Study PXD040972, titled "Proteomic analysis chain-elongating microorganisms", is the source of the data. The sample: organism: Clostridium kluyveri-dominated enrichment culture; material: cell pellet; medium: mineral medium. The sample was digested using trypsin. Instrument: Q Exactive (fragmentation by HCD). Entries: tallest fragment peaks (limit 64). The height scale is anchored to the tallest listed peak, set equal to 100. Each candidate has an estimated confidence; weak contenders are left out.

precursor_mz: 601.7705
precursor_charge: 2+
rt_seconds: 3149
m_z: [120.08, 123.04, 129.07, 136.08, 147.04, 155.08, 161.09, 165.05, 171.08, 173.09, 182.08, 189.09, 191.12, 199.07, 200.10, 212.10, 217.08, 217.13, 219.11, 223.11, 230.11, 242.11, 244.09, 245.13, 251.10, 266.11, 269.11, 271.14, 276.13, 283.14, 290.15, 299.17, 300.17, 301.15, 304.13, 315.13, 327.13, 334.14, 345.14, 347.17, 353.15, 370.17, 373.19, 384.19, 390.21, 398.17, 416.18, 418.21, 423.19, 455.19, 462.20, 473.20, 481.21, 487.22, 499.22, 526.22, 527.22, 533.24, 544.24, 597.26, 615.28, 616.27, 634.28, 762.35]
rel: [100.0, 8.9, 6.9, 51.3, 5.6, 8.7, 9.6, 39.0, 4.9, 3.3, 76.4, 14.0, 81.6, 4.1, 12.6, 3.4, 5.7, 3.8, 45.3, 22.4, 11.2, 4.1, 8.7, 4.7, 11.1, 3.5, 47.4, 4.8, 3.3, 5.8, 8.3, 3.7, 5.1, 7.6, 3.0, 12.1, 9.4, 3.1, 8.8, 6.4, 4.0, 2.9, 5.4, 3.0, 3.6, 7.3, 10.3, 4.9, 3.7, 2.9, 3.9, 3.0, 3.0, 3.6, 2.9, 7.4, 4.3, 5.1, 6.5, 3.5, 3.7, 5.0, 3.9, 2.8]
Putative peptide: AFAGADTQATSY
Reliability: very high
Lower-ranked matches: none
Mods: none
Mass error: +1.1 ppm
Matched intensity: 77%
Bond coverage: 9 of 11
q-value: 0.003
Termini: one end was not made by the enzyme
Marked peaks:
m/z 182.08: y1+
m/z 269.11: y2+
m/z 219.11: b2+
m/z 290.15: b3+
m/z 347.17: b4+
m/z 418.21: b5+
m/z 533.24: b6+
m/z 634.28: b7+
m/z 762.35: b8+
m/z 251.10: y2-H2O+
m/z 423.19: y4-H2O+
m/z 616.27: b7-H2O+
m/z 191.12: a2+
m/z 390.21: a5+
m/z 129.07: int AG
m/z 155.08: int AT-H2O
m/z 161.09: int TS-CO
m/z 171.08: int TS-H2O
m/z 173.09: int AT
m/z 189.09: int TS
m/z 199.07: int DT-H2O
m/z 200.10: int QA
m/z 212.10: int TQ-H2O
m/z 217.08: int DT
m/z 230.11: int TQ
m/z 244.09: int GAD
m/z 276.13: int FAG
m/z 283.14: int TQA-H2O
m/z 301.15: int TQA
m/z 315.13: int AGAD
m/z 327.13: int DTQ-H2O
m/z 345.14: int DTQ
m/z 416.18: int ADTQ
m/z 120.08: imm. F
m/z 136.08: imm. Y